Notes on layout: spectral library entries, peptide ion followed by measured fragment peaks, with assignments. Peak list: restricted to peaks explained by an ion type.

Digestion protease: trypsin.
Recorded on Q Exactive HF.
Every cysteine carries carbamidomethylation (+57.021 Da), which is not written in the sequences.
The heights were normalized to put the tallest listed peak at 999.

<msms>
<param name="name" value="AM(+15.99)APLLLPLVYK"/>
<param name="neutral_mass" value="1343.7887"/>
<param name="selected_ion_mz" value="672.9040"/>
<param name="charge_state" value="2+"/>
<mzs>147.112 183.148 185.164 211.143 213.159 219.079 226.117 290.116 310.174 310.212 324.226 528.347 619.379 732.465 845.544 1055.681 1126.718</mzs>
<intensities>95 274 155 303 44 999 45 391 100 43 163 99 658 117 188 660 271</intensities>
<ion>"y1" "int(PL-CO)" "int(LV-CO)" "int(PL)" "int(LV)" "b2" "b3-CH4SO" "b3" "y2" "int(PLV)" "int(PLL)" "y9 2+" "y5" "y6" "y7" "y9" "y10"</ion>
</msms>
Est. probability: 0.99

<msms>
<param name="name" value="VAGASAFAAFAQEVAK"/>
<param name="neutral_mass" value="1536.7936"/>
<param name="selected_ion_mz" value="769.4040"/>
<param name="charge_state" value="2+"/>
<mzs>143.117 171.112 200.102 218.149 228.133 271.175 287.134 299.170 368.191 446.258 574.316 645.353 792.418 863.458 934.495 1081.564 1152.601 1239.632 1367.683</mzs>
<intensities>114 286 45 50 700 187 50 101 294 91 96 368 493 758 999 844 393 572 110</intensities>
<ion>"a2" "b2" "int(AQ)" "y2" "b3" "a4" "int(AGAS)" "b4" "b5-H2O" "y4" "y5" "y6" "y7" "y8" "y9" "y10" "y11" "y12" "y14"</ion>
</msms>
Est. probability: 0.99

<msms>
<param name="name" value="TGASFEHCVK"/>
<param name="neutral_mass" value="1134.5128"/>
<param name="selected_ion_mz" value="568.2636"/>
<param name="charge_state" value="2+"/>
<mzs>147.112 159.076 230.113 406.212 453.709 517.736 543.268 559.257 672.312 819.379 906.413 977.451</mzs>
<intensities>532 999 139 253 286 163 270 72 147 267 655 72</intensities>
<ion>"y1" "b2" "b3" "y3" "y7 2+" "y9 2+" "y4" "precursor-H2O 2+" "y5" "y6" "y7" "y8"</ion>
</msms>
Est. probability: 0.99

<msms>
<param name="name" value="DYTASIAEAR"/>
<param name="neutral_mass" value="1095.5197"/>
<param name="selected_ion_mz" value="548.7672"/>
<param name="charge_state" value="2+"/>
<mzs>173.128 175.118 201.122 246.155 251.101 279.096 362.133 375.197 380.142 400.714 433.170 446.233 559.317 646.349 717.385 818.433</mzs>
<intensities>40 163 42 216 999 259 214 38 69 18 39 321 202 650 505 584</intensities>
<ion>"int(SI-CO)" "y1" "int(SI)" "y2" "a2" "b2" "b3-H2O" "y3" "b3" "y8-H2O 2+" "b4-H2O" "y4" "y5" "y6" "y7" "y8"</ion>
</msms>
Est. probability: 0.99

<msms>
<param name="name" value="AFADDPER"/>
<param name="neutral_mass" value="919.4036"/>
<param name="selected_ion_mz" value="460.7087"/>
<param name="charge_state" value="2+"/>
<mzs>175.118 191.117 219.112 304.160 401.213 516.240 631.269 702.303</mzs>
<intensities>999 913 307 140 734 138 229 836</intensities>
<ion>"y1" "a2" "b2" "y2" "y3" "y4" "y5" "y6"</ion>
</msms>
Est. probability: 0.99